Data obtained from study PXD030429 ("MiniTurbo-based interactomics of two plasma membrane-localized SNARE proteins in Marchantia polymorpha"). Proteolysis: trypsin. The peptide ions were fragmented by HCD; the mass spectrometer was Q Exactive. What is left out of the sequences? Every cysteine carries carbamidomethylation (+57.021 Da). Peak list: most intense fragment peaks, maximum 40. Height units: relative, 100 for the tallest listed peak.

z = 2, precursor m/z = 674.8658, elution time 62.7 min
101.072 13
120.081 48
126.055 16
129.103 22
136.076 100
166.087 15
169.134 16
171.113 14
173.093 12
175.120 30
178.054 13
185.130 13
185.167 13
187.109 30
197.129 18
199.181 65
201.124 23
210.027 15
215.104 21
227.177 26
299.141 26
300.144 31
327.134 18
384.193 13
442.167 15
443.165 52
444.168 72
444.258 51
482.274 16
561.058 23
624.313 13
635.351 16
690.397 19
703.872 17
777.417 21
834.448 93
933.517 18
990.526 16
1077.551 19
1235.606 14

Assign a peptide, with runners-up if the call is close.
IGTSGVGSFVPATR 99%

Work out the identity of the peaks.
175.120 [y1], 444.258 [y4], 690.397 [y6], 777.417 [y7], 834.448 [y8], 933.517 [y9], 990.526 [y10], 1077.551 [y11], 171.113 [b2], 120.081 [immonium F]

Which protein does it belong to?
Protein LTV1 homolog (AXG93_1865s1110, A0A176WH87), residues 148 to 161.